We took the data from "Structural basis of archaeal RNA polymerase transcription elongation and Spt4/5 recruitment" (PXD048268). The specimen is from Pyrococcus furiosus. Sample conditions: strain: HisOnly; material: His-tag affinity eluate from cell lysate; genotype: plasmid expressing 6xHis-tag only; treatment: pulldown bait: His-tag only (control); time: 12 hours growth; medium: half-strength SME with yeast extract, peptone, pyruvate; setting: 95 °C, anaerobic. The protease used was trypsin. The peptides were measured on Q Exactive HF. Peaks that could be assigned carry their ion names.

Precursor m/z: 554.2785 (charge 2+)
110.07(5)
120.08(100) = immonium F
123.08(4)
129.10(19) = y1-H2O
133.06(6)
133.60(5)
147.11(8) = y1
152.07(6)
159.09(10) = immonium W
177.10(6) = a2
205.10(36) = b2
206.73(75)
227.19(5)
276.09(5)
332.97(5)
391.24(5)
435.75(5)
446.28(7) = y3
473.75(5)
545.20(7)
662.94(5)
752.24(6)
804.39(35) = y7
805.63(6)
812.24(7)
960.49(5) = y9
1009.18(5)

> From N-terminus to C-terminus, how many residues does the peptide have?
The peptide is 10 residues long.

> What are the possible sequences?
FGVGGEDWLK
Confidence: 0.99
Other contenders: none close